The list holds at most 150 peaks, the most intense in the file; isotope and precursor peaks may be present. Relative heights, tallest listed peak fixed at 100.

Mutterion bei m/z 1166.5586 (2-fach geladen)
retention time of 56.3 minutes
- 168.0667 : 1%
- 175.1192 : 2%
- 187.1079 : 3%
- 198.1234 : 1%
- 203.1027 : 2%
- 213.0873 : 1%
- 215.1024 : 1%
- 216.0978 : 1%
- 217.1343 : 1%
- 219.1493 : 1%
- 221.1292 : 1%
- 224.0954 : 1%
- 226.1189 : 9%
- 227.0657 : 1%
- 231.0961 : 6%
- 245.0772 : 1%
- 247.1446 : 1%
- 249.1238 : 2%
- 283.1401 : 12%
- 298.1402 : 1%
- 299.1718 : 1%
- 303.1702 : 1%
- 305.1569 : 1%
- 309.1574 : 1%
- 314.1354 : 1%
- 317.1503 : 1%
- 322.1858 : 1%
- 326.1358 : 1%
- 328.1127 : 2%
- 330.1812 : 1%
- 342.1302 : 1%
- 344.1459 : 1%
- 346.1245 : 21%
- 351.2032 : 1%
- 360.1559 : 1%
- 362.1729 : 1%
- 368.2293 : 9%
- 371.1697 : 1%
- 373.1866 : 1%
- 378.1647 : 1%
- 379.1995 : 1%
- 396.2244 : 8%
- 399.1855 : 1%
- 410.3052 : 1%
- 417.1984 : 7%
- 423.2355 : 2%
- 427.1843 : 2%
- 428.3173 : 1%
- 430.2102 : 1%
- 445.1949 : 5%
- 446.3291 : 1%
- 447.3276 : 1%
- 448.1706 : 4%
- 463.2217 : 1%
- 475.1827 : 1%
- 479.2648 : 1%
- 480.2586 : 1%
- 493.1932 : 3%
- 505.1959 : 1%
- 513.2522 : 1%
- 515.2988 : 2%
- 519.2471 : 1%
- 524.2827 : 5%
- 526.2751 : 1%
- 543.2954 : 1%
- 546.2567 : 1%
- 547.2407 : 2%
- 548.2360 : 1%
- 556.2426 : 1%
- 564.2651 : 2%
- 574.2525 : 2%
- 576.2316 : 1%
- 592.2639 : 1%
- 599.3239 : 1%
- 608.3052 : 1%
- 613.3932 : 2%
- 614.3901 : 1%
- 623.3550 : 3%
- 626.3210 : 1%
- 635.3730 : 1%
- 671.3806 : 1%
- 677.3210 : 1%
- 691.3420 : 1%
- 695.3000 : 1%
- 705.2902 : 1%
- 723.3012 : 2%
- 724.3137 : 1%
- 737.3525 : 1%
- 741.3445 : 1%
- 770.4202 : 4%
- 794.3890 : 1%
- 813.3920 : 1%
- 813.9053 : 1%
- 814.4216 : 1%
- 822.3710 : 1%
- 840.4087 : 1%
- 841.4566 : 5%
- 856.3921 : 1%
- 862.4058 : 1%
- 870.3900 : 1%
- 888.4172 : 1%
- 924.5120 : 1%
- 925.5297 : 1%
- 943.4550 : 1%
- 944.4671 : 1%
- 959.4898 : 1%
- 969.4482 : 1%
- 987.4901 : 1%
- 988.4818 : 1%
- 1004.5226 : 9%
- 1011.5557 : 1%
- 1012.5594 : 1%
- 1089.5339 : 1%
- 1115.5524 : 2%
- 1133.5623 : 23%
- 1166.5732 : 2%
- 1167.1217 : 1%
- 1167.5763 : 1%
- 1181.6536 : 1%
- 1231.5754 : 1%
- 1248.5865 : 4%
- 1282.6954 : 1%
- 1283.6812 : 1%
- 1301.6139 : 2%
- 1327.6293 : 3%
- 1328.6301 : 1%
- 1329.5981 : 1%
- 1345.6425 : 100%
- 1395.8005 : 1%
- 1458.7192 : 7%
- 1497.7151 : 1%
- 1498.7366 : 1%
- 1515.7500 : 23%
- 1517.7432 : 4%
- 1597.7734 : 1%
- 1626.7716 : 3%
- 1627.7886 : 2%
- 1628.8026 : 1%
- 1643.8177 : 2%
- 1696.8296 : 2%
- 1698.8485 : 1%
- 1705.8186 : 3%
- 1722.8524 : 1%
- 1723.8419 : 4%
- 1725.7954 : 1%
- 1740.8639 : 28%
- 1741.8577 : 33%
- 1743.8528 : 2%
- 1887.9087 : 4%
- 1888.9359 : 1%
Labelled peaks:
y(1) +R: 175.1192
y(2) +F: 322.1858
y(3) +T: 423.2355
y(4) +T: 524.2827
y(5) +V: 623.3550
y(6) +F: 770.4202
y(7) +A: 841.4566
y(8) +Y: 1004.5226
y(9) +E: 1133.5623
y(10) +D: 1248.5865
y(11) +P: 1345.6425
y(12) +L: 1458.7192
y(13) +G: 1515.7500
y(14) +Q: 1643.8177
y(15) +P: 1740.8639
y(16) +F: 1887.9087
b(2) +TE: 231.0961
b(3) +D: 346.1245
b(4) +V: 445.1949
b(5) +F: 592.2639
b(9): 987.4901
y(2)-NH3: 305.1569
y(9)-H2O: 1115.5524
y(10)-NH3: 1231.5754
y(11)-H2O: 1327.6293
y(13)-H2O: 1497.7151
y(13)-NH3: 1498.7366
y(14)-NH3: 1626.7716
y(14)-H2O^2: 813.3920
y(14)-NH3^2: 813.9053
y(15)-H2O: 1722.8524
y(15)-NH3: 1723.8419
b(2)-H2O: 213.0873
b(3)-H2O: 328.1127
b(4)-H2O: 427.1843
b(5)-H2O: 574.2525
b(8)-H2O: 856.3921
a(2): 203.1027
a(4): 417.1984
a(5): 564.2651
a(9): 959.4898
int. DV-CO: 187.1079
int. PQ-CO: 198.1234
int. DV: 215.1024
int. VF-CO: 219.1493
int. TF-CO: 221.1292
int. PQ: 226.1189
int. ED-H2O: 227.0657
int. ED: 245.0772
int. VF: 247.1446
int. TF: 249.1238
int. PQG: 283.1401
int. QGL: 299.1718
int. EDV-H2O: 326.1358
int. PDE: 342.1302
int. EDV: 344.1459
int. DVF: 362.1729
int. FPQ: 373.1866
int. PQGL: 396.2244
int. FPQG: 430.2102
int. PDEY: 505.1959
int. PDEYA: 576.2316
int. PQGLPD: 608.3052
int. PDEYAF: 723.3012
y(11)-H2O+i: 1328.6301
y(14)-NH3+i: 1627.7886
y(14)-NH3+2i: 1628.8026
y(15)+i: 1741.8577
Peptide candidates:
#1 TEDVFPQGLPDEYAFVTTFR (0.99)
Modified residues: none
Intensity explained: 83%
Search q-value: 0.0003
Neutral mass: 2331.103 Da
Order not shown by the fragments: T1-E2

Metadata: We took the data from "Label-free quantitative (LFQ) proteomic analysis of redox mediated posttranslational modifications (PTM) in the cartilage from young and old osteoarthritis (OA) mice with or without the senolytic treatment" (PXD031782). In terms of species, the sample is from Mus musculus. The study asks whether intra-articular senolytic treatment (UBX0101, a p53/MDM2 interaction inhibitor) changes oxidative post-translational modifications (advanced glycation and lipoxidation end products) and protein abundance in knee joint cartilage of young and aged mice with surgically induced osteoarthritis. Young (10 week) and aged (19 month) male mice received anterior cruciate ligament transection and then vehicle or UBX0101 injections, and cartilage proteins were analysed by label-free proteomics. Sample conditions: strain: C57BL/6; material: knee joint cartilage; health: osteoarthritis (anterior cruciate ligament transection). The digestion used trypsin. MS/MS acquired on Q Exactive HF.